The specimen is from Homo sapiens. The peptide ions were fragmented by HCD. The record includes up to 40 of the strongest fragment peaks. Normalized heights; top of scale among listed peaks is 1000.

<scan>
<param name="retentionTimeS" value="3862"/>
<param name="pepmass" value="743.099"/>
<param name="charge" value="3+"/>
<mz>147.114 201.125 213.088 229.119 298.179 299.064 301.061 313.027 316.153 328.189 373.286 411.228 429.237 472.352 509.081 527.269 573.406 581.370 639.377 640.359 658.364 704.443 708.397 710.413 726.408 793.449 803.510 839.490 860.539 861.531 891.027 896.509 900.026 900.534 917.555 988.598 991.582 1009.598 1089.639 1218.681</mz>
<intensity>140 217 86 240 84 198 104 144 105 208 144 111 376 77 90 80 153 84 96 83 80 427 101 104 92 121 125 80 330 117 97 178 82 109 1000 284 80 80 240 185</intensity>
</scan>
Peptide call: LDVTPLSLGIETAGGVMTVLIK 99%
Formula: C100H175N23O31S
Matched intensity: 82%
Bond coverage: 18 of 21
Protein: Heat shock cognate 71 kDa protein (HSPA8, P11142)
Residues the ladder does not order: L1-D2, P5-L6
Interpreted peaks:
* 147.11 = y1
* 201.13 = a2
* 229.12 = b2
* 298.18 = int(VTP)
* 316.15 = int(DVT)
* 328.19 = b3
* 373.29 = y3
* 411.23 = b4-H2O
* 429.24 = b4
* 472.35 = y4
* 573.41 = y5
* 581.37 = int(PLSLGI)
* 639.38 = b6
* 704.44 = y6
* 708.40 = b7-H2O
* 726.41 = b7
* 803.51 = y7
* 839.49 = b8
* 860.54 = y8
* 891.03 = y18-H2O++
* 896.51 = b9
* 900.03 = y18++
* 900.53 = y9-NH3
* 917.56 = y9
* 988.60 = y10
* 991.58 = b10-H2O
* 1009.60 = b10
* 1089.64 = y11
* 1218.68 = y12